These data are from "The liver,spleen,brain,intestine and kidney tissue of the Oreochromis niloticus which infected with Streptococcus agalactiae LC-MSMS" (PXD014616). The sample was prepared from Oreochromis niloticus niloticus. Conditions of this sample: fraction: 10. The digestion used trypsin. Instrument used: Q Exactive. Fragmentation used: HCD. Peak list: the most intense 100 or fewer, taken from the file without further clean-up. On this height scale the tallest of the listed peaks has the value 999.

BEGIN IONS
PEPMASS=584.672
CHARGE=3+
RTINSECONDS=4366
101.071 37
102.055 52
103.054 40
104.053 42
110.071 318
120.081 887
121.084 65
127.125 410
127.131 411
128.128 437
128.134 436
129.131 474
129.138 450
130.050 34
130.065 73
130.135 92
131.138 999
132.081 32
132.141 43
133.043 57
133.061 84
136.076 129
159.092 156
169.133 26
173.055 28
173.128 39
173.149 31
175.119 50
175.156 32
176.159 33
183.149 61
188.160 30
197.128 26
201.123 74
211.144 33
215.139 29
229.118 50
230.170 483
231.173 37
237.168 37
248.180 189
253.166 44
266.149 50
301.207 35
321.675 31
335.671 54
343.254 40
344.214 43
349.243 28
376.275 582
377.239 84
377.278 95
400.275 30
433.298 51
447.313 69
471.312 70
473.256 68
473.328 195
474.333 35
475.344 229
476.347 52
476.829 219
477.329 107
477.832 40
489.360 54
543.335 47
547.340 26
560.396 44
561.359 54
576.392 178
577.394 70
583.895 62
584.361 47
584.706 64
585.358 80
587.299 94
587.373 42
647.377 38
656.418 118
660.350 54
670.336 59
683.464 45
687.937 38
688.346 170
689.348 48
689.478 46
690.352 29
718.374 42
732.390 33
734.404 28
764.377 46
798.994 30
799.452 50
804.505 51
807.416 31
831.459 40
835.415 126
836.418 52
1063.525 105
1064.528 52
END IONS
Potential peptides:
* (tmt)-NENTFLDLTVK(tmt), probability 0.99
Theoretical neutral mass: 1750.9871 Da
Backbone bonds with an ion: 10 of 10
Protein: UTP--glucose-1-phosphate uridylyltransferase (UGP2, I3KGB0)
Protein's organism: Oreochromis niloticus
Measured neutral mass: 1750.994 Da
Residues whose order the peaks leave open: none
Fragment assignments: 102.055: E immonium, 120.081: F immonium, 121.084: F immonium 13C, 127.125: tag reporter, 127.131: tag reporter, 128.128: tag reporter, 128.134: tag reporter, 129.131: tag reporter, 129.138: tag reporter, 130.135: tag reporter, 131.138: tag reporter, 132.141: tag reporter 13C, 230.170: intact tag, 231.173: intact tag 13C, 344.214: b1, 376.275: y1, 377.278: y1 13C, 473.256: b2, 475.344: y2, 476.347: y2 13C, 576.392: y3, 577.394: y3 13C, 587.299: b3, 660.350: a4, 670.336: b4-H2O, 688.346: b4, 689.348: b4 13C, 689.478: y4, 690.352: b4 13C2, 804.505: y5, 807.416: a5, 835.415: b5, 836.418: b5 13C, 1063.525: b7, 1064.528: b7 13C